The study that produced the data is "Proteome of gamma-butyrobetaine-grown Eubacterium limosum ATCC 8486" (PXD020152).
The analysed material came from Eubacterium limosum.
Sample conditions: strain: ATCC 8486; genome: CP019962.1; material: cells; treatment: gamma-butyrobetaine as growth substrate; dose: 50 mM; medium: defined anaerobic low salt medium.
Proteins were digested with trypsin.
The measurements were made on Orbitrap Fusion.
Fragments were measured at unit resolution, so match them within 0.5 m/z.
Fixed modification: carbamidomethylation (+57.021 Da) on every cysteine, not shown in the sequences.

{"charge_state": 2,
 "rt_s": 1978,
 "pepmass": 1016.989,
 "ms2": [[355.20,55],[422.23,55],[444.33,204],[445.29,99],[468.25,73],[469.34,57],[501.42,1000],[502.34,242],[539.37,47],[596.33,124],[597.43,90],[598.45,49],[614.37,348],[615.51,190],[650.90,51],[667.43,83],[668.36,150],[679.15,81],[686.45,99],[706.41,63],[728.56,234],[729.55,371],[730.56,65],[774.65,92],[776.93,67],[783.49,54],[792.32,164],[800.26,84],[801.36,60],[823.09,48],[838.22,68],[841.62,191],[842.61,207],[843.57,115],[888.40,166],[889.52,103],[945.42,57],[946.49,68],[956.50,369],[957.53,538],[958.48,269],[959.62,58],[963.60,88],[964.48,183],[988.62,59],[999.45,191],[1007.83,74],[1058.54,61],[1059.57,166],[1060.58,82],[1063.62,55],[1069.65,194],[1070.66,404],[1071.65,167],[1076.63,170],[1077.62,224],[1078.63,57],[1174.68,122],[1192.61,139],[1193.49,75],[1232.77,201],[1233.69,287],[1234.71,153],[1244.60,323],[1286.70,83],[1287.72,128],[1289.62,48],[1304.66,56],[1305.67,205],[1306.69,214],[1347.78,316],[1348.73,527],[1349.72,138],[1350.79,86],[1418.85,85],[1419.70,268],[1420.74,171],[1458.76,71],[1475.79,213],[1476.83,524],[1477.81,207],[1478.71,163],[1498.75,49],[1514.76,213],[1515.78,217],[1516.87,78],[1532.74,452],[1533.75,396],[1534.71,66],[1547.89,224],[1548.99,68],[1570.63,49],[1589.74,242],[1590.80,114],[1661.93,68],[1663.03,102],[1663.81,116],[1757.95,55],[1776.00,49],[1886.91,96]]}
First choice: EQLDAGADYLDLN[+0.9840]IGPAEK (more likely than not)
Annotation: 501.42 (y5), 957.53 (y9), 1348.73 (y12), 1476.83 (y14), 1532.74 (b14), 1070.66 (y10), 1533.75 (b14 13C), 729.55 (y7), 614.37 (y6 or b6), 1233.69 (y11), 958.48 (y9 13C), 1419.70 (b13 or y13), 1589.74 (b15), 502.34 (y5 13C), 1547.89 (y15), 1515.78 (b14-NH3), 1514.76 (b14-H2O), 1477.81 (y14 13C), 842.61 (y8), 444.33 (y4), 1076.63 (b10), 1071.65 (y10 13C), 1059.57 (b10-NH3), 1234.71 (y11 13C), 668.36 (b7-NH3), 1349.72 (y12 13C), 1287.72 (b12-NH3), 596.33 (b6-H2O), 843.57 (y8 13C), 1590.80 (b15 13C), 1886.91 (b18), 774.65 (y15 2+), 963.60 (b9), 800.26 (b8), 667.43 (b7-H2O), 1286.70 (b12-H2O), 1060.58 (b10-NH3 13C), 1516.87 (b14-NH3 13C), 468.25 (b4-H2O), 1458.76 (y14-H2O), 946.49 (b9-NH3), 1548.99 (y15 13C), 730.56 (y7 13C), 1058.54 (b10-H2O), 945.42 (b9-H2O), 1304.66 (b12), 783.49 (b8-NH3), 1776.00 (y17), 823.09 (y16-H2O 2+), 539.37 (b5-H2O)